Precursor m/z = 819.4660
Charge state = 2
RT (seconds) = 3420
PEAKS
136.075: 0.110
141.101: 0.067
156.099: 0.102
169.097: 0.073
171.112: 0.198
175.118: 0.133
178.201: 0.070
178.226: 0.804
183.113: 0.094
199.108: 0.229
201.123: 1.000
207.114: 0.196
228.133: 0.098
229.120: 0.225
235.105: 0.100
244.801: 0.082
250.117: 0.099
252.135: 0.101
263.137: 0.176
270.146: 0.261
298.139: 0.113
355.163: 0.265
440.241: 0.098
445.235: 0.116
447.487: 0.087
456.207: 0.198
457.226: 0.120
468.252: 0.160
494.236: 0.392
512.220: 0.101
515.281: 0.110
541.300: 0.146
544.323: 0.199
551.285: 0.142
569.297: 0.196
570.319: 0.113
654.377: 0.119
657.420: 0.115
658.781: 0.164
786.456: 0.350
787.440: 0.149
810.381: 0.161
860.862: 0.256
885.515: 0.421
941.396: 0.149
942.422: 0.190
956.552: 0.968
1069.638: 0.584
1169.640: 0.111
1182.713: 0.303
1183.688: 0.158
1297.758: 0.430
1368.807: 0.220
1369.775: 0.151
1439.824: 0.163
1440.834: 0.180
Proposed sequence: TPAADLLAVELVGGGVR 0.99
Formula: C72H124N20O23; Calculated monoisotopic mass: 1636.9148 Da; Mass error: +1.6 ppm; Backbone bonds with an ion: 10 of 16; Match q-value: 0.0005; Protein: Uncharacterized protein (I4F81_010761, A0ACC3CDX1); Observed mass: 1636.917 Da
Peak identities:
y1	175.118
y6	544.323
y8	786.456
y9	885.515
y10	956.552
y11	1069.638
y12	1182.713
y13	1297.758
y14	1368.807
y15	1439.824
b2	199.108
b3	270.146
b5	456.207
b6	569.297
b3-H2O	252.135
b6-H2O	551.285
a2	171.112
a6	541.300
int PA-CO	141.101
int PA	169.097
int DL-CO	201.123
int DL	229.120
int PAAD	355.163
y15 isotope	1440.834

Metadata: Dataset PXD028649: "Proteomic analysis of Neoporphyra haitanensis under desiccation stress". The analysed material came from Pyropia haitanensis. Sample details: material: thalli; treatment: desiccation to 5% relative water content. Peptides were generated by digestion with trypsin. Data were collected with HCD fragmentation on Orbitrap Fusion Lumos.